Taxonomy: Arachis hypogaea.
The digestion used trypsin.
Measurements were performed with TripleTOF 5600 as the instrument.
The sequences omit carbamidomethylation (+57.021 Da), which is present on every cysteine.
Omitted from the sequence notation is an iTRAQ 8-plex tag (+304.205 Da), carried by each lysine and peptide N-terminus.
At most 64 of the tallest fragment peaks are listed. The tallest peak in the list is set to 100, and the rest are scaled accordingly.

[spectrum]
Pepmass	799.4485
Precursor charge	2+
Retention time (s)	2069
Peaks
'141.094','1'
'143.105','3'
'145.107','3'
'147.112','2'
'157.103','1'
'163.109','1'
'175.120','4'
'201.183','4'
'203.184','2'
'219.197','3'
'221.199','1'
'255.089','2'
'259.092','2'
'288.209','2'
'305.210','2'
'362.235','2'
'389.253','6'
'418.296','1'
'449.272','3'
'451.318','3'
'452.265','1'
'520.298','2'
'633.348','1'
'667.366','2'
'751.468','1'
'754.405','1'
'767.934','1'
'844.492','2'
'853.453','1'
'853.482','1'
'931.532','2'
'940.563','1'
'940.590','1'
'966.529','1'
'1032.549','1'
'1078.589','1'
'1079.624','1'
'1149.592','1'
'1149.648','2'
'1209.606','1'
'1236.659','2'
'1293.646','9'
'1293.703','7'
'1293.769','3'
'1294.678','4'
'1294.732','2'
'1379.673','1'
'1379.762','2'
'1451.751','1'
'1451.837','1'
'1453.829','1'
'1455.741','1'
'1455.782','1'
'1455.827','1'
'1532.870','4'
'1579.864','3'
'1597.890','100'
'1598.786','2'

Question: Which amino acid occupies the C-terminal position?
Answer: R, arginine.

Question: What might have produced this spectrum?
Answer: GSAFSVIQDTLR
Confidence: 0.99

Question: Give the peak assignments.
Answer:
y1 175.120
y2 288.209
b1 362.235
y3 389.253
b2 449.272
b3 520.298
b4 667.366
b5 754.405
y7 844.492
b6 853.482
y8 931.532
y9 1078.589
y10 1149.648
y11 1236.659
b10-NH3 1293.646
precursor 1597.890

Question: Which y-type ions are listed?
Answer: y1, y2, y3, y7, y8, y9, y10 and y11.

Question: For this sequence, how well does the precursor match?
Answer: That is an error of +2.9 ppm, since the calculated m/z is 799.4462.